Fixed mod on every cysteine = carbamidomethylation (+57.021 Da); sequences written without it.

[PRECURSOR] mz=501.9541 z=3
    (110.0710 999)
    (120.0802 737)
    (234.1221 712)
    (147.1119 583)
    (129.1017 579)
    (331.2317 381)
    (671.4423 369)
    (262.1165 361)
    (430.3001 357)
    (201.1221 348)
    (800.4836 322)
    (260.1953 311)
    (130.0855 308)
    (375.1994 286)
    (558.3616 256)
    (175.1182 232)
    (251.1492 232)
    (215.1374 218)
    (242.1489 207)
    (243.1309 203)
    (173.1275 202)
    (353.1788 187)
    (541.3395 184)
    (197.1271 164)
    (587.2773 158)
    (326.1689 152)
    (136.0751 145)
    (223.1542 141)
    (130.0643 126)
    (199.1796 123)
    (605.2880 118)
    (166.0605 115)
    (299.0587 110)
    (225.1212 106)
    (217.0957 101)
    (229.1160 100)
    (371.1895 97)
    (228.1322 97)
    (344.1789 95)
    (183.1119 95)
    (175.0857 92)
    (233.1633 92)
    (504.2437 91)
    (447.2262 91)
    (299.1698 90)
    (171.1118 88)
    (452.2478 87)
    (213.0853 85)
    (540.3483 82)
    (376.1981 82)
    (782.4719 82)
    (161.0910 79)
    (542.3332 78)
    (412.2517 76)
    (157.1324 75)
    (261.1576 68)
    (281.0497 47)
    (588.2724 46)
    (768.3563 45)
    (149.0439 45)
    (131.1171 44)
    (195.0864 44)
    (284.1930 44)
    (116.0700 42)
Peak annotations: 147.1119 is y1 +K | 260.1953 is y2 +L | 331.2317 is y3 +A | 430.3001 is y4 +V | 558.3616 is y5 +Q | 671.4423 is y6 +L | 800.4836 is y7 +E | 262.1165 is b2 +NF | 375.1994 is b3 +L | 504.2437 is b4 +E | 605.2880 is b5 +T | 129.1017 is y1-18 | 130.0855 is y1-17 | 782.4719 is y7-18 | 587.2773 is b5-18 | 234.1221 is a2 | 171.1118 is internal VA | 173.1275 is internal TV-28 | 183.1119 is internal TV-18 | 201.1221 is internal TV | 215.1374 is internal LE-28 | 225.1212 is internal LE-18 | 228.1322 is internal QV | 229.1160 is internal VE | 233.1633 is internal FL-28 | 242.1489 is internal LQ | 243.1309 is internal LE | 261.1576 is internal FL | 284.1930 is internal VAL | 299.1698 is internal QVA | 326.1689 is internal LET-18 | 344.1789 is internal LET | 353.1788 is internal ELQ-18 | 371.1895 is internal ELQ | 412.2517 is internal LQVA | 120.0802 is imm(F)
Interpretation: NFLETVELQVALK
Confidence: very strong, 99%
PTMs: none; Chemical formula: C69H114N16O21; Monoisotopic mass: 1502.8344 Da; Explained intensity: 70%; Cleavages seen: 11 of 12; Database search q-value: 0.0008; Source protein: Large ribosomal subunit protein uL1 (TRIADDRAFT_63100, B3RRK5); Protein positions: 26-38; Neutral mass: 1502.840 Da; Residues the ladder does not order: N1-F2

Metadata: Sample from Trichoplax sp. H2. Experimental condition: material: whole animals. The proteins underwent trypsin digestion. Recorded with HCD fragmentation (instrument: Q Exactive).